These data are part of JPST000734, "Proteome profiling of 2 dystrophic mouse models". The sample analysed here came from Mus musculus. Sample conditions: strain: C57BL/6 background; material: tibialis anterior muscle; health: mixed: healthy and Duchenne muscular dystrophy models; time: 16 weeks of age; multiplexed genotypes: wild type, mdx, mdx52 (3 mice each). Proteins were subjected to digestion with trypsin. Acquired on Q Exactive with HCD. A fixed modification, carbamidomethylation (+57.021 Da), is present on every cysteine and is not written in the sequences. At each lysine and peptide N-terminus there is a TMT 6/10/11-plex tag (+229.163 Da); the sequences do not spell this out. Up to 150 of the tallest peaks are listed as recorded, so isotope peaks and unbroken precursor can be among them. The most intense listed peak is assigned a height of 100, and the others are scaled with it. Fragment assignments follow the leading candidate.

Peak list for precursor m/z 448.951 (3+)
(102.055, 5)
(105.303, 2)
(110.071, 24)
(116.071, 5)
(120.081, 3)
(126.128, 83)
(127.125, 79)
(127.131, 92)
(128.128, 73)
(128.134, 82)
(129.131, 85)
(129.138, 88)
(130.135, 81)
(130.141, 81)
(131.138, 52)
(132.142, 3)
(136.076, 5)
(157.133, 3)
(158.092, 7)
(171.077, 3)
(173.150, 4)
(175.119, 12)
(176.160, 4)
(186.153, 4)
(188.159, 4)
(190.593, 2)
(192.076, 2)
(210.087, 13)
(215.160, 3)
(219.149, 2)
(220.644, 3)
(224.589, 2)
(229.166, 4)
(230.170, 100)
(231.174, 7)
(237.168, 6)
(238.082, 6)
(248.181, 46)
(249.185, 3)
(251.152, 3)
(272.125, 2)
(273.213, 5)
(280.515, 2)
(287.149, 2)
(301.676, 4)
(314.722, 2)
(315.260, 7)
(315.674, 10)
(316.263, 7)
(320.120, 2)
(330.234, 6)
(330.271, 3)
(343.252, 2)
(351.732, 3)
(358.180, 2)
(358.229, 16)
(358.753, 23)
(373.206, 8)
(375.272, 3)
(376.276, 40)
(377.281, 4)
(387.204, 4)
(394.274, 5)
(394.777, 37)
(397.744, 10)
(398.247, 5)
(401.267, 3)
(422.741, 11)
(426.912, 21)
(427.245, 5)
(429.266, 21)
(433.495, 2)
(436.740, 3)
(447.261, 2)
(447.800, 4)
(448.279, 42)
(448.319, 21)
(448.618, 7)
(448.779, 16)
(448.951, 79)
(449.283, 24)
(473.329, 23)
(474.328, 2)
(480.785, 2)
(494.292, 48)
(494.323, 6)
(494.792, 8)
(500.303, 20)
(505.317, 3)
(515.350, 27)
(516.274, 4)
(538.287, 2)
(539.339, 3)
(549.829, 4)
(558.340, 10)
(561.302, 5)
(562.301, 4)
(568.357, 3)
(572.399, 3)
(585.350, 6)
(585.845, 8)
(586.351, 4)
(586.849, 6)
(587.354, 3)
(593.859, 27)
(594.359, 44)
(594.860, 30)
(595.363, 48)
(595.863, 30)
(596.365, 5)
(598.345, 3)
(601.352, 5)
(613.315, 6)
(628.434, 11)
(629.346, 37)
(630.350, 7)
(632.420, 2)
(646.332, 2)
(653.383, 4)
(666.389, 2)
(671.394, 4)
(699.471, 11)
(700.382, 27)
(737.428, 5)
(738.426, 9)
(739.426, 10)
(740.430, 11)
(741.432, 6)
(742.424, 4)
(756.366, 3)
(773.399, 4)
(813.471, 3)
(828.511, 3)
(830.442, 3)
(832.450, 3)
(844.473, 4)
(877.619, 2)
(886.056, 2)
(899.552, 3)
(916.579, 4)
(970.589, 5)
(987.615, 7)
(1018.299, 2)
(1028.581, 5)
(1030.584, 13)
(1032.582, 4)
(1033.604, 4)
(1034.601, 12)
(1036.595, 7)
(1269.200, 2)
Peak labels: 230.170 whole tag, 127.131 tag reporter, 129.138 tag reporter, 129.131 tag reporter, 126.128 tag reporter, 128.134 tag reporter, 130.135 tag reporter, 130.141 tag reporter, 127.125 tag reporter, 448.951 prec+++, 128.128 tag reporter, 131.138 tag reporter, 629.346 b3, 515.350 y2-NH3, 449.283 prec+++ 13C, 358.753 y4++, 358.229 b1, 175.119 y1, 699.471 y4-NH3, 231.174 whole tag 13C, 158.092 y1-NH3, 987.615 y6, 630.350 b3 13C, 330.234 a1, 601.352 a3, 970.589 y6-NH3, 742.424 b4, 813.471 b5, 132.142 tag reporter 13C
Likeliest peptide: QE(me)QIAKR
Conf.: high, 85%
Not ruled out: something else, very low, 15%
Mods: methylation on E2 | Formula: C53[13C]8H107N15[15N]2O16 | Theoretical neutral mass: 1343.8291 Da | Bond coverage: 5 of 6 | Source protein: Small ribosomal subunit protein eS6 (Rps6, P62754) | Protein's organism: Mus musculus